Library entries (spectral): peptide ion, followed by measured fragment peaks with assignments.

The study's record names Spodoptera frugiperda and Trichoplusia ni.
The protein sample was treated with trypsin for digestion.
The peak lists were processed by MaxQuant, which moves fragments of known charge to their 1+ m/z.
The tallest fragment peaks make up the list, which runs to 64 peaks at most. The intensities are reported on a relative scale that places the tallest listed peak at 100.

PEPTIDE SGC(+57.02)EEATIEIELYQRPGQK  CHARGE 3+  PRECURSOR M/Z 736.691
110.072 17
117.066 14 "a_2"
129.102 22 "y_1-H2O"
130.086 13 "y_1-NH3"
133.043 100 "imm C(cam)"
136.076 66 "imm Y"
145.061 27 "b_2"
147.113 25 "y_1"
162.087 23
169.134 24
175.119 12
183.149 12
187.144 21 "internal-TI-CO"
197.129 15 "internal-TI-H2O"
199.071 19
211.144 17
214.082 18
215.139 26 "internal-TI"
226.119 11
243.134 25 "internal-IE"
245.077 14
262.086 14 "internal-C(+57.02)E-CO"
268.166 11
284.125 15 "internal-EAT-H2O"
290.081 23 "internal-C(+57.02)E"
297.193 14
302.135 12 "internal-EAT"
305.091 37 "b_3"
316.152 12
325.187 11
344.182 15 "internal-TIE"
363.187 27
395.157 12
397.206 11
413.168 12
415.219 16 "internal-EATI"
419.122 12 "internal-C(+57.02)EE"
429.246 23 "y_4"
462.257 13
480.257 18
526.248 12
585.350 21 "y_5"
593.341 14
664.378 15
672.395 61
687.352 22
713.407 28 "y_6"
724.292 12
758.390 10
835.461 11
876.470 60 "y_7"
942.474 10
987.475 15
989.554 56 "y_8"
1051.473 14
1086.544 11
1118.596 76 "y_9"
1130.582 10
1231.679 51 "y_10"
1360.724 62 "y_11"
1473.811 31 "y_12"
1574.858 21 "y_13"
1645.891 22 "y_14"
1774.945 12 "y_15"
Confidence: very strong

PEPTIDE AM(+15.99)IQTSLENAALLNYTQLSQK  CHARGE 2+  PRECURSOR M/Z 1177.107
120.081 9
129.103 10 "y_1-H2O"
130.086 5 "y_1-NH3"
138.055 45
147.113 11 "y_1"
155.082 8 "b_2-CH4SO"
174.067 6
175.119 11
202.053 34
212.103 9 "internal-QT-H2O"
213.087 5
216.098 8 "internal-SQ"
219.080 100 "b_2"
228.134 7 "internal-LN"
230.114 17 "internal-QT"
233.132 5 "internal-M(+15.99)I-CO"
242.150 18 "internal-IQ"
258.144 12 "y_2-NH3"
261.127 7 "internal-M(+15.99)I"
268.166 6 "b_3-CH4SO"
272.172 7
274.188 11
275.171 7 "y_2"
278.114 6 "internal-NY"
304.169 5 "a_3"
325.187 10 "internal-IQT-H2O"
332.164 30 "b_3"
343.198 14 "internal-IQT"
349.190 12
362.204 45 "y_3"
389.185 8 "internal-M(+15.99)IQ"
396.226 5 "b_4-CH4SO"
401.183 8
460.224 10 "b_4"
475.288 31 "y_4"
543.256 5 "b_5-H2O"
561.271 6 "b_5"
586.335 9
603.354 13
612.284 5
620.305 8
630.290 8 "b_6-H2O"
644.374 5
697.382 5
702.436 7
704.395 35 "y_6"
726.350 5
727.329 7
733.387 5
743.375 7 "b_7-H2O"
867.457 26 "y_7"
929.463 6
964.478 7 "y_8-NH3"
981.500 43 "y_8"
1076.549 7
1094.585 38 "y_9"
1207.668 30 "y_10"
1278.702 28 "y_11"
1349.754 14 "y_12"
1463.804 10
1592.826 17 "y_14"
1705.918 6 "y_15"
1792.924 6
1893.992 9 "y_17"
Confidence: very strong